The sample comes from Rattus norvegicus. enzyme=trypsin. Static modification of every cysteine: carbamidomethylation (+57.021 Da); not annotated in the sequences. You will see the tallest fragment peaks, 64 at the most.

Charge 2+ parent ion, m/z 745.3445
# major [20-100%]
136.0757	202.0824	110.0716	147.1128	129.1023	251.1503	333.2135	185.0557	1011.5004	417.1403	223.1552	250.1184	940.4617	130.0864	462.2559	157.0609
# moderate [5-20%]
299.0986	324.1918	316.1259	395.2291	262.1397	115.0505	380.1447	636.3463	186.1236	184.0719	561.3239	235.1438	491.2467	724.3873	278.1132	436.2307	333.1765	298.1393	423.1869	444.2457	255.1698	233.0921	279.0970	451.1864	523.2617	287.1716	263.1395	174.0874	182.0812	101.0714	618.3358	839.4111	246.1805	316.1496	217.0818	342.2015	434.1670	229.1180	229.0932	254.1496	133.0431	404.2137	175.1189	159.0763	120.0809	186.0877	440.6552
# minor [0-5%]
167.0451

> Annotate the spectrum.
147.11,y1
246.18,y2
333.21,y3
462.26,y4
561.32,y5
724.39,y6
839.41,y7
940.46,y8
1011.50,y9
202.08,b2
316.13,b3
129.10,y1-18
130.09,y1-17
444.25,y4-18
184.07,b2-18
185.06,b2-17
299.10,b3-17
174.09,a2
217.08,TD internal
229.09,NN internal
229.12,VE internal
235.14,YV-28 internal
250.12,NY-28 internal
263.14,YV internal
278.11,NY internal
279.10,DY internal
298.14,VES-18 internal
316.15,VES internal
380.14,TDY internal
136.08,imm(Y)

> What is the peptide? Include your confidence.
SNNYATDYVESVK
Probability correct: 0.99